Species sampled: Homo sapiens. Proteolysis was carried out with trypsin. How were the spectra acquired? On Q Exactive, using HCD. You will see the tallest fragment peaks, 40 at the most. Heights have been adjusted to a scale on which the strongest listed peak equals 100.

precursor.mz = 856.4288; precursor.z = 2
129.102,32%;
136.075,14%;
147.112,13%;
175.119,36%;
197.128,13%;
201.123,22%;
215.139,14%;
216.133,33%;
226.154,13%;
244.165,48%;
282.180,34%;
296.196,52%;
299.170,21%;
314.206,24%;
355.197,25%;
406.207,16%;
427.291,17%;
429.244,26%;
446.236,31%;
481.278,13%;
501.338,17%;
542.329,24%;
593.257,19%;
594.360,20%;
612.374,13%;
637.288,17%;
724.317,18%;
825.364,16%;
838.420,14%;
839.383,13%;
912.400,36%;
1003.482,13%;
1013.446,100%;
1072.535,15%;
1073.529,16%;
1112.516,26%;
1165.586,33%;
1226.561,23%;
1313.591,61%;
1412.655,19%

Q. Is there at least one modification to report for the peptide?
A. No, none.

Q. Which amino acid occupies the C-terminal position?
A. R = arginine.

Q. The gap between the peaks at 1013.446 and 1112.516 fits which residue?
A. Gap 99.070: valine (V), residue mass 99.068.

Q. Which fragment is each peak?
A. 175.12 y1+; 406.21 y4+; 637.29 y7+; 724.32 y8+; 825.36 y9+; 912.40 y10+; 1013.45 y11+; 1112.52 y12+; 1226.56 y13+; 1313.59 y14+; 1412.66 y15+; 201.12 b2+; 282.18 b3-H2O+

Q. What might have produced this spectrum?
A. ISVVSNVTSTSGSSGSSR (0.99)

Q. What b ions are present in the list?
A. b2.

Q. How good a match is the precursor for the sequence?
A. With a calculated m/z of 856.4265, the error comes to +2.7 ppm.

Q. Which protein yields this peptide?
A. Keratin, type II cytoskeletal 2 oral (KRT76, Q01546), residues 506 to 523.